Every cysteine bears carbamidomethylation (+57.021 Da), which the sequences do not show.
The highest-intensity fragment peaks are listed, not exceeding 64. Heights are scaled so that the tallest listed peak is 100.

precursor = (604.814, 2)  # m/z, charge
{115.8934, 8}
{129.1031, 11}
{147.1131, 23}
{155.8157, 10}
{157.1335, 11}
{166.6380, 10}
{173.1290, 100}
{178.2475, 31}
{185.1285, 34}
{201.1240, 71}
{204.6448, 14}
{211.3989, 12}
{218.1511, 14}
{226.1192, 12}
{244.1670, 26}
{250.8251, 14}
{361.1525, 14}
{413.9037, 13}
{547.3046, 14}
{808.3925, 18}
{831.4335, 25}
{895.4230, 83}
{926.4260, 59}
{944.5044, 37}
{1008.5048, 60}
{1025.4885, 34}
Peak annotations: 147.11 (y1 +K); 218.15 (y2 +A); 547.30 (y5 +SEI); 808.39 (y7 +NM[Oxidation]); 895.42 (y8 +S); 1008.50 (y9 +I); 201.12 (b2 +TV); 129.10 (y1-H2O); 944.50 (y9-CH4SO); 173.13 (a2); 157.13 (int(IA-CO)); 185.13 (int(IA))
First choice: TVISNM[Oxidation]SEIAK
Assignment confidence: 0.99
Modifications: oxidation on M6; Explained intensity: 63%; Bonds covered: 6 of 10; Taxon: Caenorhabditis elegans; Stretches of unproven order: T1-V2, N5-M6, S7-I9

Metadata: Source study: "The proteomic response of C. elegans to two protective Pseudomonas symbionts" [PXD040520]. organism=Caenorhabditis elegans. The sample: material: whole body; genotype: wild type; treatment: Escherichia coli OP50 (control); time: 12 h post L4 (young adult); medium: peptone-free medium plates. Protease used: trypsin. MS/MS on Orbitrap Fusion Lumos, fragmentation by HCD.